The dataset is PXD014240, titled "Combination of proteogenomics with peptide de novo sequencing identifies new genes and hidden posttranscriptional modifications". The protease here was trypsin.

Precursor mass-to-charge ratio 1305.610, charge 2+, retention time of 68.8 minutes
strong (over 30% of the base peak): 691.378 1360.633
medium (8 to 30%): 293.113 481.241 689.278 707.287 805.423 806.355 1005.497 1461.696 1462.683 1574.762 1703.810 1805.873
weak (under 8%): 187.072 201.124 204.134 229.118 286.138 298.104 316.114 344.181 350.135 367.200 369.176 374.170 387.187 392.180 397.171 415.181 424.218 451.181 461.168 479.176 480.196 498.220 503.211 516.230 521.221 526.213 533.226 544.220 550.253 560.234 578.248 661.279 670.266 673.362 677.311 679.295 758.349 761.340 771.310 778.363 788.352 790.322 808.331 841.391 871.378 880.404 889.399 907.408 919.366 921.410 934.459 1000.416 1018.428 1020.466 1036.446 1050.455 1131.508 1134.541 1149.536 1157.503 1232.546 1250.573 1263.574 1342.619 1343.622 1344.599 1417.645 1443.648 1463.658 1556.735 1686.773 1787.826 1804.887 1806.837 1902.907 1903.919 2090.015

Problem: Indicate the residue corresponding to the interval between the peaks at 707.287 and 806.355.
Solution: Here the gap is 99.068, a match for valine (V) with its residue mass of 99.068.

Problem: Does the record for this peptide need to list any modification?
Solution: Modifications to report: none.

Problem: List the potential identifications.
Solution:
1) EVYEGEVTELTPEEAENPLGGYGK: 99%

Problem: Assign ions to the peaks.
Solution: 204.13 = y2, 367.20 = y3, 424.22 = y4, 481.24 = y5, 691.38 = y7, 805.42 = y8, 934.46 = y9, 1005.50 = y10, 1134.54 = y11, 1263.57 = y12, 1360.63 = y13, 1461.70 = y14, 1574.76 = y15, 1703.81 = y16, 1804.89 = y17, 1903.92 = y18, 2090.02 = y20, 229.12 = b2, 392.18 = b3, 521.22 = b4, 578.25 = b5, 707.29 = b6, 806.36 = b7, 907.41 = b8, 1036.45 = b9, 1149.54 = b10, 1250.57 = b11, 1342.62 = y13-H2O, 1343.62 = y13-NH3, 1443.65 = y14-H2O, 1556.74 = y15-H2O, 1686.77 = y16-NH3, 1787.83 = y17-NH3, 374.17 = b3-H2O, 503.21 = b4-H2O, 560.23 = b5-H2O, 689.28 = b6-H2O, 788.35 = b7-H2O, 889.40 = b8-H2O, 1018.43 = b9-H2O, 1131.51 = b10-H2O, 1232.55 = b11-H2O, 201.12 = a2, 550.25 = a5, 679.30 = a6, 778.36 = a7, 187.07 = internal-EG, 286.14 = internal-GEV, 293.11 = internal-YE, 298.10 = internal-EGE-H2O, 316.11 = internal-EGE, 344.18 = internal-TEL, 350.14 = internal-YEG, 387.19 = internal-GEVT, 415.18 = internal-EGEV, 479.18 = internal-YEGE, 670.27 = internal-PEEAEN